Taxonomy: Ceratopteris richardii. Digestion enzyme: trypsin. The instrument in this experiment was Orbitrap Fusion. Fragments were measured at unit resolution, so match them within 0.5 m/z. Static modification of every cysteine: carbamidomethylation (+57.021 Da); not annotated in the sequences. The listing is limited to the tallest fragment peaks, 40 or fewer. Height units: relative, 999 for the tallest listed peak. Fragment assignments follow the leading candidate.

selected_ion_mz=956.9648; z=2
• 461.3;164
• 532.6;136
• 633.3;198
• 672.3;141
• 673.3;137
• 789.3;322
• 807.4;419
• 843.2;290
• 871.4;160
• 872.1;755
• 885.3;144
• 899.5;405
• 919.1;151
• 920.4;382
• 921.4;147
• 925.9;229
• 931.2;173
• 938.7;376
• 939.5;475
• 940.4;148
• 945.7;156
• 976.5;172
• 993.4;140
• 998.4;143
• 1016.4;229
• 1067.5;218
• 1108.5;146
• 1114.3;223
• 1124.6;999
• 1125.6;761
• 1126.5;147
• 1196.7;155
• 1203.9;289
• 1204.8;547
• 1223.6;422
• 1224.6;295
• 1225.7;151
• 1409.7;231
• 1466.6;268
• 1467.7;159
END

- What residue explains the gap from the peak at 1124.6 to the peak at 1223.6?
  Observed difference: 99.0. Matching residue: valine (V). Residue mass: 99.1.

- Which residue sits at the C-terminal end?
  Lysine [K].

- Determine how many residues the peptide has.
  Residues: 19.

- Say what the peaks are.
  633.3 (y6); 672.3 (b7-H2O); 789.3 (b8); 807.4 (y16(2+)); 843.2 (y17(2+)); 920.4 (y9); 921.4 (y9 13C); 993.4 (b10); 1067.5 (y10); 1108.5 (b11); 1124.6 (y11); 1125.6 (y11 13C); 1223.6 (y12); 1224.6 (y12 13C); 1409.7 (y14); 1466.6 (y15); 1467.7 (y15 13C)

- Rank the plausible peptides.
  #1 EVAFGGEVGFDTATGNLTK: confident

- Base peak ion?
  m/z 1124.6 corresponds to y11, i.e. the last 11 residues (GFDTATGNLTK), charge 1+.

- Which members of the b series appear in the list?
  b8, b10 and b11.

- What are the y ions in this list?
  y6, y9, y10, y11, y12, y14, y15, y16 and y17.